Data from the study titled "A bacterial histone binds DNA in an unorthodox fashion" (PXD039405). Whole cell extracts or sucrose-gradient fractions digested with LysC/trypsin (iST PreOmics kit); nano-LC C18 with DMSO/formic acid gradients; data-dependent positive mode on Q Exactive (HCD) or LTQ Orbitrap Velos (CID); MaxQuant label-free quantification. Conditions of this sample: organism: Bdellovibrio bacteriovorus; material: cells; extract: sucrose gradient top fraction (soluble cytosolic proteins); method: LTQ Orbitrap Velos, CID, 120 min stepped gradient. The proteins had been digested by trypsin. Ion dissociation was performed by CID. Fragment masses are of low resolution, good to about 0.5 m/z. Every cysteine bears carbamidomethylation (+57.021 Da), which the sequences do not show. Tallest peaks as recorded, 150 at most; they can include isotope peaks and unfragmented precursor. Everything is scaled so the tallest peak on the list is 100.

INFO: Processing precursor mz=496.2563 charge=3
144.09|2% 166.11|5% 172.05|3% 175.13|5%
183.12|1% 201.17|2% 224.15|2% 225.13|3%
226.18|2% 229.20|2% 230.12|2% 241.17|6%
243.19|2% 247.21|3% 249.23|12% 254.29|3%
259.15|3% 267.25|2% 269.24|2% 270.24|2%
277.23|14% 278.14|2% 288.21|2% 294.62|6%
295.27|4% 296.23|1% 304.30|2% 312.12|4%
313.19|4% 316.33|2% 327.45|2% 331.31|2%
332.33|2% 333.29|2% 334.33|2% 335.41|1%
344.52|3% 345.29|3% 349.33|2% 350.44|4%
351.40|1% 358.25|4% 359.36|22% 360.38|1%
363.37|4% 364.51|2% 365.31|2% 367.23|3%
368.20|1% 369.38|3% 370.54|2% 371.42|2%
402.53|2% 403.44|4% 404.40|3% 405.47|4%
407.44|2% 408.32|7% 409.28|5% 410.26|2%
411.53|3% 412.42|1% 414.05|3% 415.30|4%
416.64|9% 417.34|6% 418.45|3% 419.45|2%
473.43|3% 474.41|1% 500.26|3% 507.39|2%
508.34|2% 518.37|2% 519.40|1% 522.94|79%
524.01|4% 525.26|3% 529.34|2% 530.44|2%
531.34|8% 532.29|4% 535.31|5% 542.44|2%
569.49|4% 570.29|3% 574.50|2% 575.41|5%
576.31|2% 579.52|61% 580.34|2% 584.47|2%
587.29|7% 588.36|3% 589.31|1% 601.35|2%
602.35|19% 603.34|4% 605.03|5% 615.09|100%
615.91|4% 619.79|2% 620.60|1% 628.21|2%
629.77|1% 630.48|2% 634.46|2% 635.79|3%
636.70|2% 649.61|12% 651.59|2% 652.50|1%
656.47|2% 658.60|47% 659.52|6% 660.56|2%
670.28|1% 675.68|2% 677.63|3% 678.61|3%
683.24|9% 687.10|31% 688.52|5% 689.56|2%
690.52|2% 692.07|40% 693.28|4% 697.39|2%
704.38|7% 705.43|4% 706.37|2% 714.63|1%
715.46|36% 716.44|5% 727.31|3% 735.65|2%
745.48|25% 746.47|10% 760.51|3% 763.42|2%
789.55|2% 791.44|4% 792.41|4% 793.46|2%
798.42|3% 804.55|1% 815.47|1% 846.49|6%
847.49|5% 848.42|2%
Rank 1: NGSALVIDEAGRER
Certainty: 99%
Formula: C60H103N21O23
Calculated monoisotopic mass: 1485.7536 Da
Matched intensity: 41%
Cleavages seen: 8 of 13
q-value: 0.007
Source protein: DNA-directed RNA polymerase subunit beta' (rpoC, Q6MJ10)
Taxon: Bdellovibrio bacteriovorus
Observed mass: 1485.747 Da
Peak identities: 175.13 y1; 359.36 y6++; 416.64 y7++; 522.94 y9++; 579.52 y10++; 615.09 y11++; 658.60 y12++; 687.10 y13++; 172.05 b2; 649.61 y12-H2O++